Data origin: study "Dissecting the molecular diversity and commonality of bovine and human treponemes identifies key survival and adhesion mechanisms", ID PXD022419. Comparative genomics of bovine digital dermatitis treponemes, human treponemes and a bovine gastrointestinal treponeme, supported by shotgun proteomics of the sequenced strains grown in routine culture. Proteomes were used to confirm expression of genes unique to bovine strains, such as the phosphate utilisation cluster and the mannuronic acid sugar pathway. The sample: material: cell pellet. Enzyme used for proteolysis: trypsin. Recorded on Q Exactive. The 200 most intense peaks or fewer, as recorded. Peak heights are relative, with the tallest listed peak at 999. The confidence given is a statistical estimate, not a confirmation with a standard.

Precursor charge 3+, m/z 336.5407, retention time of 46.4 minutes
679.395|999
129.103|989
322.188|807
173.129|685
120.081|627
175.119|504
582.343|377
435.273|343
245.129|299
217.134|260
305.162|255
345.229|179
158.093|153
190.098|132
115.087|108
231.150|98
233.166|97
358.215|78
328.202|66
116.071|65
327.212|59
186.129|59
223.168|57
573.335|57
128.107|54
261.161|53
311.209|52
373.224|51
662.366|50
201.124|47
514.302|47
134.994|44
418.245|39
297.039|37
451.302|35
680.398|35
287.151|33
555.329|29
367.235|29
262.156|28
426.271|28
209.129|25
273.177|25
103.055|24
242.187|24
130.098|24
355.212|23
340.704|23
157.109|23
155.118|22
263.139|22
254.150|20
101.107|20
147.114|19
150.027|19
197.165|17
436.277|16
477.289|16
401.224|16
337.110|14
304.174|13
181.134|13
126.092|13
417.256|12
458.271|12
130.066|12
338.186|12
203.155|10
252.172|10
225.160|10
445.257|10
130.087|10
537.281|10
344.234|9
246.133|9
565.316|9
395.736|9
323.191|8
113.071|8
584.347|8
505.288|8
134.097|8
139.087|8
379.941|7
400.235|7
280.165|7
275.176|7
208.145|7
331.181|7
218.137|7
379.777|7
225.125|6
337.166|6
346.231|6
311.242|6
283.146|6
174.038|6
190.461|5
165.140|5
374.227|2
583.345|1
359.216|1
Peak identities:
m/z 175.119: y1
m/z 322.188: y2
m/z 435.273: y3
m/z 582.343: y4
m/z 679.395: y5
m/z 201.124: b2
m/z 426.271: b4
m/z 573.335: b5
m/z 417.256: b7++
m/z 157.109: y1-H2O
m/z 158.093: y1-NH3
m/z 305.162: y2-NH3
m/z 418.245: y3-NH3
m/z 565.316: y4-NH3
m/z 662.366: y5-NH3
m/z 395.736: y6-NH3++
m/z 311.209: b3-H2O
m/z 555.329: b5-H2O
m/z 173.129: a2
m/z 217.134: internal-PF-CO
m/z 233.166: internal-FI-CO
m/z 242.187: internal-LK
m/z 245.129: internal-PF
m/z 261.161: internal-FI
m/z 358.215: internal-PFI
m/z 373.224: internal-KPF
m/z 101.107: Imm-K
m/z 120.081: Imm-F
m/z 218.137: internal-PF-CO M+1
m/z 246.133: internal-PF M+1
m/z 323.191: y2 M+1
m/z 359.216: internal-PFI M+1
m/z 374.227: internal-KPF M+1
m/z 436.277: y3 M+1
m/z 583.345: y4 M+1
m/z 680.398: y5 M+1
Peptide call: SLKPFIFR
Assignment confidence: 99%
Mods: none
Formula: C50H78N12O10
Theoretical neutral mass: 1006.5964 Da
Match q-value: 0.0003
Order not fixed by the main ion series: S1-L2